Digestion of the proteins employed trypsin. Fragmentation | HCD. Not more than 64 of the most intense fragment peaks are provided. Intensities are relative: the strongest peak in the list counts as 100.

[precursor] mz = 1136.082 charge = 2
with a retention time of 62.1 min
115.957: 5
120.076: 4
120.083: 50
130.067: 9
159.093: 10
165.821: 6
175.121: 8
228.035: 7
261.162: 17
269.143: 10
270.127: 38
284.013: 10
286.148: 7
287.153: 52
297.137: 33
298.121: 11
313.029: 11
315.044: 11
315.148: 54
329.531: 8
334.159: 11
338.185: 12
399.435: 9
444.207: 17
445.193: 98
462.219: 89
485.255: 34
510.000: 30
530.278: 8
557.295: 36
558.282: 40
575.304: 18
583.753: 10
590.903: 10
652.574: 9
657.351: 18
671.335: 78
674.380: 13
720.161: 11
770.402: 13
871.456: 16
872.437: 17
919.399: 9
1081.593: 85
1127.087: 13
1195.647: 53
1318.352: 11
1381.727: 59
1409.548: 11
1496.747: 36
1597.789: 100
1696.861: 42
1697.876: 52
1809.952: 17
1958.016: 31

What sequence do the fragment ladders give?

Taking the precursor at m/z 1136.082 with its charge of 2+, we get a neutral mass of 2270.149 Da.

y ions, from the C-terminus, starting at water plus a proton (19.018):
y1 175.121: +156.103 = R
y2 338.185: +163.064 = Y
y3 485.255: +147.070 = F
y4 671.335: +186.080 = W
y5 770.402: +99.067 = V
y6 871.456: +101.054 = T
y8 1081.593: +210.137 = a gap that fits L/I + P (order open)
y9 1195.647: +114.054 = N
y10 1381.727: +186.080 = W
y11 1496.747: +115.020 = D
y12 1597.789: +101.042 = T
y13 1696.861: +99.072 = V
y14 1809.952: +113.091 = L/I
Intact peptide (MH+) less the final y ion: 461.20 = an unassigned stretch

b ions read from the N-terminal end; the starting point is a proton (1.007):
b2 315.148: +314.141 = a gap that fits Q + W (order open)
b3 462.219: +147.071 = F
b4 575.304: +113.085 = L/I
b5 674.380: +99.076 = V

The steps fix [314.141 Da]FLVTDWN[210.137 Da]TVWFYR, where a mass stands for residues that they leave open. L stands for leucine or isoleucine, which have the same mass.

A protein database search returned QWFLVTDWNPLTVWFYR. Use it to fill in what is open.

QW weighs 314.138, for the gap of 314.141.
PL weighs 210.137, for the gap of 210.137.
The whole peptide comes to 2270.131 Da, against 2270.149 measured.

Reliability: almost certain
Assignments: {"120.083": "Imm-F", "159.093": "Imm-W", "175.121": "y1", "261.162": "int(FL)", "287.153": "a2", "297.137": "b2-H2O", "298.121": "b2-NH3", "315.148": "b2", "334.159": "int(WF)", "338.185": "y2", "444.207": "b3-H2O", "445.193": "b3-NH3", "462.219": "b3", "485.255": "y3", "557.295": "b4-H2O", "558.282": "b4-NH3", "575.304": "b4", "657.351": "b5-NH3", "671.335": "y4", "674.380": "b5", "770.402": "y5", "871.456": "y6", "872.437": "b7-H2O", "1081.593": "y8", "1127.087": "parent-H2O^2+", "1195.647": "y9", "1381.727": "y10", "1496.747": "y11", "1597.789": "y12", "1696.861": "y13", "1697.876": "y13 iso1", "1809.952": "y14"}